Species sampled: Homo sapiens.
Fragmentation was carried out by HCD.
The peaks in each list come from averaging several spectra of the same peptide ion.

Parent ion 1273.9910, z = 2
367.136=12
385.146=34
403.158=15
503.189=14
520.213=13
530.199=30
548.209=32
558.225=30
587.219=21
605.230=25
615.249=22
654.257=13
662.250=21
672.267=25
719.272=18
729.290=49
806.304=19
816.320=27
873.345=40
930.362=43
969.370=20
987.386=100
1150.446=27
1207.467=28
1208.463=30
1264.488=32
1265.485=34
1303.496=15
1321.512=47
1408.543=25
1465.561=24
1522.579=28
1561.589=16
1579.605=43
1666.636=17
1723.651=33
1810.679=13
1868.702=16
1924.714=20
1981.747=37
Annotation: 558.225 y7; 615.249 y8; 672.267 y9; 729.290 y10; 816.320 y11; 873.345 y12; 930.362 y13; 987.386 y14; 1150.446 y15; 1207.467 y16; 1264.488 y17; 1321.512 y18; 1408.543 y19; 1465.561 y20; 1522.579 y21; 1579.605 y22; 1666.636 y23; 1723.651 y24; 1810.679 y25; 1924.714 y27; 1981.747 y28; 403.158 b6; 654.257 y9-H2O; 969.370 y14-H2O; 1303.496 y18-H2O; 1561.589 y22-H2O; 385.146 b6-H2O; 548.209 b7-H2O; 605.230 b8-H2O; 662.250 b9-H2O; 719.272 b10-H2O; 806.304 b11-H2O; 1208.463 b17-H2O; 1265.485 precursor-NH3++
Candidate: GGSGGSYGGGSGSGGGSGGGYGGGSGGGHSGGSGG
Estimated confidence: 99%
Modified residues: none
Calculated monoisotopic mass: 2545.9675 Da
Backbone bonds with an ion: 22 of 34
Taxon: Homo sapiens